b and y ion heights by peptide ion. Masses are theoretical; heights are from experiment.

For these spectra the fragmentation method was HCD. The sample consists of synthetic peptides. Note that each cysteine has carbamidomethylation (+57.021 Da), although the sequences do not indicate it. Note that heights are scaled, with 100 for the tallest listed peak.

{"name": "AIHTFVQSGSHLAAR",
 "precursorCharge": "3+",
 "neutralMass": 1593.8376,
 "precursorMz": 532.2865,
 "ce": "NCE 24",
 "masses": [175.12,185.13,246.16,284.17,317.19,322.19,327.69,356.20,399.22,399.71,423.24,430.28,463.74,471.25,513.28,514.76,567.34,570.30,583.29,586.81,637.34,639.83,654.37,669.37,675.35,705.87,711.39,762.41,797.43,798.42,926.48],
 "heights": [6,5,1,7,6,24,2,4,4,4,7,7,6,100,17,1,5,3,5,22,50,2,2,4,2,21,7,2,2,7,2],
 "annotation": ["y1","b2","y2","y5++","y3","b3","y6++","y7++","b7++","y8++","b4","y4","y9++","b9++","y10++","b10++","y5","b5","b11++","y11++","y12++","b12++","y6","b6","b13++","y13++","y7","y14++","b7","y8","y9"]}

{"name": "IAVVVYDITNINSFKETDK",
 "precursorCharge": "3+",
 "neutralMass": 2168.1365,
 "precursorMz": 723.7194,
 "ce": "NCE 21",
 "masses": [147.11,185.13,284.20,383.27,482.33,648.83,705.37,762.88,844.41,893.95,943.48,954.51,968.47,993.01,1028.53],
 "heights": [6,45,35,26,14,4,23,23,71,100,83,5,5,66,24],
 "annotation": ["y1","b2","b3","b4","b5","y11++","y12++","y13++","y14++","y15++","y16++","b17++","y8","y17++","y18++"]}

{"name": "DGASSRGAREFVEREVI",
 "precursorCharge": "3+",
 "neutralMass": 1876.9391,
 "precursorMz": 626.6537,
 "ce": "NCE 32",
 "masses": [132.10,173.06,231.17,244.09,331.12,429.71,494.23,516.31,567.77,617.30,645.36,652.85,681.82,744.43,817.93,891.49,1020.54],
 "heights": [65,100,18,56,13,77,53,38,15,39,41,68,62,44,34,43,29],
 "annotation": ["y1","b2","y2","b3","b4","b9++","b10++","y4","b11++","b12++","y5","y11++","b13++","y6","y14++","y7","y8"]}

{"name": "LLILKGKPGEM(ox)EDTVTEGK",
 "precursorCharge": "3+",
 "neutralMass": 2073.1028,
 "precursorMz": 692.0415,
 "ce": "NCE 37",
 "masses": [147.11,204.13,227.18,333.18,340.26,434.22,453.34,533.29,634.34,638.46,654.78,747.34,749.37,771.42,811.39,867.93,878.41,924.47,1025.45,1211.51,1308.56],
 "heights": [14,42,100,11,24,25,2,6,11,2,22,13,6,4,15,10,4,2,3,2,14],
 "annotation": ["y1","y2","b2","y3","b3","y4","b4","y5","y6","b6","y12++","y14++","y7","b14++","y15++","y16++","y8","y17++","y9","y11","y12"]}

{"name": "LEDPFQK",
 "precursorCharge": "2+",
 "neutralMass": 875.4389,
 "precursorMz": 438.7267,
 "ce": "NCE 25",
 "masses": [147.11,243.13,260.15,275.17,317.66,358.16,382.18,422.24,455.21,519.29,602.28,634.32,730.34,763.36],
 "heights": [6,52,1,8,1,16,1,7,1,90,1,100,3,55],
 "annotation": ["y1","b2","y4++","y2","y5++","b3","y6++","y3","b4","y4","b5","y5","b6","y6"]}

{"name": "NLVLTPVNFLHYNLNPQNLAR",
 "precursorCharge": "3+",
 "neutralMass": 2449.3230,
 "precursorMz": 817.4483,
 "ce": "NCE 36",
 "masses": [175.12,228.13,246.16,327.20,349.70,359.24,440.29,473.28,601.34,670.35,698.39,726.89,800.42,812.44,857.44,906.98,925.52,955.51,1006.03,1039.56,1062.57,1112.11,1202.63,1339.69,1452.77,1599.84,1713.88,1812.95,1910.00],
 "heights": [14,100,6,89,2,5,4,8,3,12,53,2,3,25,6,1,15,21,6,39,2,2,49,54,16,5,6,1,2],
 "annotation": ["y1","b2","y2","b3","y6++","y3","b4","y4","y5","y11++","y6","y12++","y13++","y7","y14++","y15++","y8","y16++","y17++","y9","y18++","y19++","y10","y11","y12","y13","y14","y15","y16"]}

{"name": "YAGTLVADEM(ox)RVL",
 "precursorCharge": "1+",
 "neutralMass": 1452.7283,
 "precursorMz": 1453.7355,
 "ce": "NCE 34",
 "masses": [235.11,387.27,393.18,506.26,534.31,605.33,663.35,676.37,791.39,920.44,1223.57],
 "heights": [21,100,57,60,44,58,91,24,35,22,26],
 "annotation": ["b2","y3","b4","b5","y4","b6","y5","b7","b8","b9","b11"]}

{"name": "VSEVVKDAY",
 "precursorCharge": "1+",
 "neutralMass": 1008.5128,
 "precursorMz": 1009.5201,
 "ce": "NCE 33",
 "masses": [182.08,187.11,316.15,415.22,496.24,514.29,595.31,642.38,694.38,757.41,828.45],
 "heights": [3,10,99,100,61,16,23,4,4,37,21],
 "annotation": ["y1","b2","b3","b4","y4","b5","y5","b6","y6","b7","b8"]}

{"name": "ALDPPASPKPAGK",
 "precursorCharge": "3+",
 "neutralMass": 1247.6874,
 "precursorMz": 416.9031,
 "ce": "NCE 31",
 "masses": [147.11,185.13,204.13,300.16,342.71,372.22,426.75,475.28,532.79,597.37,684.40,755.44,852.49],
 "heights": [10,20,5,5,3,10,31,100,8,9,7,9,31],
 "annotation": ["y1","b2","y2","b3","y7++","y4","y9++","y10++","y11++","y6","y7","y8","y9"]}

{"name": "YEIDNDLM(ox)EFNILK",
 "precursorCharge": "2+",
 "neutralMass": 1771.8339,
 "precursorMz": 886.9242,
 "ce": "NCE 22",
 "masses": [147.11,260.20,293.11,373.28,406.20,487.32,521.22,626.82,634.39,635.27,684.33,740.87,750.29,763.43,805.39,863.38,910.47,1010.41,1023.55,1138.58,1252.62,1286.52,1367.65,1400.57,1480.74,1513.65,1626.74],
 "heights": [22,40,100,14,24,31,21,4,17,8,4,92,16,24,9,7,33,6,24,21,25,6,50,5,25,12,6],
 "annotation": ["y1","y2","b2","y3","b3","y4","b4","y10++","y5","b5","y11++","y12++","b6","y6","y13++","b7","y7","b8","y8","y9","y10","b10","y11","b11","y12","b12","b13"]}

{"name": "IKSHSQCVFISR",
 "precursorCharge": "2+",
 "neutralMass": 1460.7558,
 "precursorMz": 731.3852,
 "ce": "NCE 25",
 "masses": [175.12,242.19,262.15,329.22,375.24,466.28,522.30,553.31,567.28,610.80,621.37,674.84,681.37,781.40,909.46,940.47,996.49,1087.54,1133.55,1200.62,1220.58],
 "heights": [6,13,11,4,5,10,10,5,35,100,3,42,3,12,13,5,33,5,13,7,33],
 "annotation": ["y1","b2","y2","b3","y3","b4","y4","b5","y9++","y10++","y5","y11++","b6","y6","y7","b8","y8","b9","y9","b10","y10"]}

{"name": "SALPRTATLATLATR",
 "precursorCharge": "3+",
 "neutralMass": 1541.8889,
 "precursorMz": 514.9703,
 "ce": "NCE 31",
 "masses": [159.08,175.12,230.65,272.16,276.17,281.17,316.69,347.20,349.20,369.21,399.73,456.27,460.29,491.79,525.31,542.31,561.34,587.85,626.36,632.37,634.37,636.38,692.92,697.40,728.44,745.46,798.45,846.50,911.53,982.57,1018.59,1083.62],
 "heights": [18,9,2,10,6,4,1,40,2,1,4,6,32,1,1,2,52,1,1,38,5,100,30,5,5,5,23,2,12,7,1,2],
 "annotation": ["b2","y1","y4++","b3","y2","y5++","y6++","y3","b7++","b4","b8++","b9++","y4","b10++","b5","b11++","y5","y11++","b6","y6","b13++","y12++","y13++","b7","y14++","y7","b8","y8","b9","b10","y10","b11"]}